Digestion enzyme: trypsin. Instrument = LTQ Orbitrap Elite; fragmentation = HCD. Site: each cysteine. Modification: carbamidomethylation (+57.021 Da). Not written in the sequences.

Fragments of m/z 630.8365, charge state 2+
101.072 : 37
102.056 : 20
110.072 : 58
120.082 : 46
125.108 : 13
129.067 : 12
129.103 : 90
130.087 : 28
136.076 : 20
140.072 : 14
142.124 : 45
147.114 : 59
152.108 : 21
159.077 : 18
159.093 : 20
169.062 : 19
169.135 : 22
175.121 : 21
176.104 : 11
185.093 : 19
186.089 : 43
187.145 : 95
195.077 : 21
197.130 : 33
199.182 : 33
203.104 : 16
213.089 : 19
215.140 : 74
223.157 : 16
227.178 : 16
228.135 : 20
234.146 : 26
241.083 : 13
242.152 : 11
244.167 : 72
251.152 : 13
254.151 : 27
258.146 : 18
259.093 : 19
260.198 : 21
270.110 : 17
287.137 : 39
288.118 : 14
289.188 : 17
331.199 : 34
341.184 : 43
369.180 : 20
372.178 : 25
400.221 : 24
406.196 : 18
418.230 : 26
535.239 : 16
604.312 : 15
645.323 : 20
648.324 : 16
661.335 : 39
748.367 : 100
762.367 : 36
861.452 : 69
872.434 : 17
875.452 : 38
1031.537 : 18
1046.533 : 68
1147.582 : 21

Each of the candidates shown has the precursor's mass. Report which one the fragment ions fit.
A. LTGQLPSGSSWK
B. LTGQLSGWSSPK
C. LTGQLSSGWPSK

LTGQLSGWSSPK, option B. Compare the matched b and y ions: 7 for A, 12 for B and 10 for C.

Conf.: secure
Ions assigned: immonium Q at 101.072; y1-18 at 129.103; y1-17 at 130.087; y1 at 147.114; int TG at 159.077; immonium W at 159.093; int SP at 185.093; int GQ at 186.089; a2 at 187.145; b2-18 at 197.130; b2 at 215.140; int QL at 242.152; y2 at 244.167; b3-18 at 254.151; int LSG at 258.146; int TGQ at 287.137; y3 at 331.199; b4 at 400.221; y4 at 418.230; y5 at 604.312; y6 at 661.335; y7 at 748.367; y8 at 861.452; y10 at 1046.533; y11 at 1147.582
Further peaks fit a co-eluting peptide: ETGVINLEGDSK/2 at m/z 631.32, with y2 at 234.146; b3 at 288.118; y4 at 406.196; y5 at 535.239; y6 at 648.324; y7 at 762.367; y8 at 875.452; y10 at 1031.537